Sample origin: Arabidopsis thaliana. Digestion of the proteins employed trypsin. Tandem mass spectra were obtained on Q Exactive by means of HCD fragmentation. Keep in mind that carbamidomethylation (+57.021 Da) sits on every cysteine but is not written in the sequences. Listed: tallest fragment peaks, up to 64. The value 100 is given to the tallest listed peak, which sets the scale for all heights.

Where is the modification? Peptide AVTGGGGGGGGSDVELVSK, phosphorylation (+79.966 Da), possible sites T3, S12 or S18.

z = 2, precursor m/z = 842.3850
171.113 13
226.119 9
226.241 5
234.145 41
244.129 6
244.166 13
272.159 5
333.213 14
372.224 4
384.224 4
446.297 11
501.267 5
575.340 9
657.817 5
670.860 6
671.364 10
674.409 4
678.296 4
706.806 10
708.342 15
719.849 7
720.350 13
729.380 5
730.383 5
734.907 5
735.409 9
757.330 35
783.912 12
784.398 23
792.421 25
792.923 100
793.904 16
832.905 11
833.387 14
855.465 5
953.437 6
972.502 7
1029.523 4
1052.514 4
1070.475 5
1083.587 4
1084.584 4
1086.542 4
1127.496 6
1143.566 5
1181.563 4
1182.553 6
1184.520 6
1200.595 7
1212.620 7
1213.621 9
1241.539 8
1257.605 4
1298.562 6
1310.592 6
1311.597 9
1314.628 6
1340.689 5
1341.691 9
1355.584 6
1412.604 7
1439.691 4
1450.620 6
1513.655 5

S12, not S18, is consistent with y2+ at 234.145, y3+ at 333.213 and y4+ at 446.297. ion(s): y16++ at 706.806, y13+ at 1241.539 and y16+ at 1412.604 | fits: S12 | does not fit: T3. Site = S12; peptide = AVTGGGGGGGGS[Phospho]DVELVSK.

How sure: very high
What each peak is:
- b2+, 171.113
- y2+, 234.145
- a3+, 244.166
- b3+, 272.159
- y3+, 333.213
- y4+, 446.297
- y5+, 575.340
- y16-H3PO4++, 657.817
- y6+, 674.409
- y15++, 678.296
- y16++, 706.806
- y17-H3PO4++, 708.342
- y17++, 757.330
- y10-H3PO4+, 972.502
- y11-H3PO4+, 1029.523
- y10+, 1070.475
- y12-H3PO4+, 1086.542
- y11+, 1127.496
- y13-H3PO4+, 1143.566
- y12+, 1184.520
- y14-H3PO4+, 1200.595
- y13+, 1241.539
- y15-H3PO4+, 1257.605
- y14+, 1298.562
- y16-H3PO4+, 1314.628
- y15+, 1355.584
- y16+, 1412.604
- b17+, 1450.620
- y17+, 1513.655